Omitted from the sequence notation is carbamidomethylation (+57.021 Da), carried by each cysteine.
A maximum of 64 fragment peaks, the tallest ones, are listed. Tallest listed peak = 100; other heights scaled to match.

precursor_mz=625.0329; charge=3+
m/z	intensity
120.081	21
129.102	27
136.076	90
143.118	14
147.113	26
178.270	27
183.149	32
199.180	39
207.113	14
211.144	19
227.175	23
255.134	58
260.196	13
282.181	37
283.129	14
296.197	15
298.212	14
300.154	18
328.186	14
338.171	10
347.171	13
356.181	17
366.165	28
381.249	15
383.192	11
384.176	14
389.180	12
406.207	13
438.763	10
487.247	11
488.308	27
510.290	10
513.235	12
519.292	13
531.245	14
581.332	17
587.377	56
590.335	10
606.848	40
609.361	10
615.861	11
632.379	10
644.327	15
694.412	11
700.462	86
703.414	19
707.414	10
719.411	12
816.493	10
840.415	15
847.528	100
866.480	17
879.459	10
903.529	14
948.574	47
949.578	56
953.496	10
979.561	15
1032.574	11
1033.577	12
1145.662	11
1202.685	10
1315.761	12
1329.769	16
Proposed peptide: not identified
Observed mass: 1872.077 Da

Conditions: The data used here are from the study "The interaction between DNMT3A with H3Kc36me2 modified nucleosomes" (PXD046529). The analysed material came from Homo sapiens. Experimental condition: material: recombinant DNMT3A1 (1-427) in complex with H3Kc36me2 nucleosomes; treatment: EDC/sulfo-NHS cross-linking; extract: gel bands above DNMT3A1 1-427, tryptic digest. Digestion enzyme: trypsin. Analysis was carried out on Orbitrap Fusion Lumos.